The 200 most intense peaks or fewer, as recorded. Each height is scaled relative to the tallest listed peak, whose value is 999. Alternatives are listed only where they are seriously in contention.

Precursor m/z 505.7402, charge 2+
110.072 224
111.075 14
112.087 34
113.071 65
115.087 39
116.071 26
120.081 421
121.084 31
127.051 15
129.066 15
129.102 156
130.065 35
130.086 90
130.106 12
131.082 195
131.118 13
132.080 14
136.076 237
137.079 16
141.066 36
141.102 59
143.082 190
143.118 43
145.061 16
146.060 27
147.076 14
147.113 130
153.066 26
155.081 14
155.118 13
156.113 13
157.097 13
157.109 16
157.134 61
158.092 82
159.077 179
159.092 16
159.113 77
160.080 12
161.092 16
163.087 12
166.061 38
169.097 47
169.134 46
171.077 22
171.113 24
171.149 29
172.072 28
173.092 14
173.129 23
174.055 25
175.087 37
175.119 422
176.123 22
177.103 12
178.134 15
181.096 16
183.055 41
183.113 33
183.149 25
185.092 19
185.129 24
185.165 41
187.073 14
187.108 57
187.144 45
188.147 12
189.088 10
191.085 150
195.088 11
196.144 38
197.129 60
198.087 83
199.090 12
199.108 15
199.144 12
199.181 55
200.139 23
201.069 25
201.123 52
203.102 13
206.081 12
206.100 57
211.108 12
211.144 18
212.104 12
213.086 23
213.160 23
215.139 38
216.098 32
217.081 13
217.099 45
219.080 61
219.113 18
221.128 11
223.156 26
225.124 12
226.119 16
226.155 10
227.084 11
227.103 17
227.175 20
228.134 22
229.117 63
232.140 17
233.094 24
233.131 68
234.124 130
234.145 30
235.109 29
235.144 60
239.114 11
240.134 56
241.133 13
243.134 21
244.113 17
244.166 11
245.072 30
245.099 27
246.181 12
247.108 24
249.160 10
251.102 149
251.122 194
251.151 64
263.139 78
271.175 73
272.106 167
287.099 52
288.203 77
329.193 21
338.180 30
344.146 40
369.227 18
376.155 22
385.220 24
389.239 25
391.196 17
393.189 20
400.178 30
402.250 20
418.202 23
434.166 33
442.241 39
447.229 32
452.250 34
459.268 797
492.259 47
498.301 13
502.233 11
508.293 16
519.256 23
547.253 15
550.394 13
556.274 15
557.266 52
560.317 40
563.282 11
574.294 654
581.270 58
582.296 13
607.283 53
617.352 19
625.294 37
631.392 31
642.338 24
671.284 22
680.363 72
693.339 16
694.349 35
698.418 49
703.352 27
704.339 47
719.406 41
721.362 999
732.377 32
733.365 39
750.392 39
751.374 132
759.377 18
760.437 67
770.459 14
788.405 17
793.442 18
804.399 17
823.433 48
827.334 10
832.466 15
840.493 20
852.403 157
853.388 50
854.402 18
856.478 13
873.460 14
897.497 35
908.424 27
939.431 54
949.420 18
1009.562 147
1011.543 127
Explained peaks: 175.12 -> y1, 288.20 -> y2, 402.25 -> y3, 459.27 -> y4, 574.29 -> y5, 721.36 -> y6, 852.40 -> y7, 939.43 -> y8, 159.08 -> b2, 157.11 -> y1-H2O, 158.09 -> y1-NH3, 271.18 -> y2-NH3, 385.22 -> y3-NH3, 442.24 -> y4-NH3, 557.27 -> y5-NH3, 703.35 -> y6-H2O, 704.34 -> y6-NH3, 141.07 -> b2-H2O, 272.11 -> b3-H2O, 131.08 -> a2, 172.07 -> int. GN, 191.09 -> int. SM-CO, 200.14 -> int. NI-CO, 201.07 -> int. SM-H2O, 219.08 -> int. SM, 228.13 -> int. NI, 287.10 -> int. DGN, 434.17 -> int. FDGN, 112.09 -> immonium R-NH3, 120.08 -> immonium F, 121.08 -> immonium F isotope, 160.08 -> b2 isotope, 176.12 -> y1 isotope
Proposed peptide: ASMFDGNIR - 0.99
Precursor error: +0.7 ppm
Observed mass: 1009.466 Da
Order not shown by the fragments: none

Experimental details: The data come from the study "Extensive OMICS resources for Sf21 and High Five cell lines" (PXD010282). The study's record names Spodoptera frugiperda and Trichoplusia ni. Sample details: strain: Sf21; material: cells; extract: tryptic peptides, high pH reversed-phase prefractionated; method: MaxQuant Andromeda peak list, HCD FTMS. Proteins were subjected to digestion with trypsin. Peaks come from MaxQuant's processed lists, in which most multiply charged fragments are given as 1+.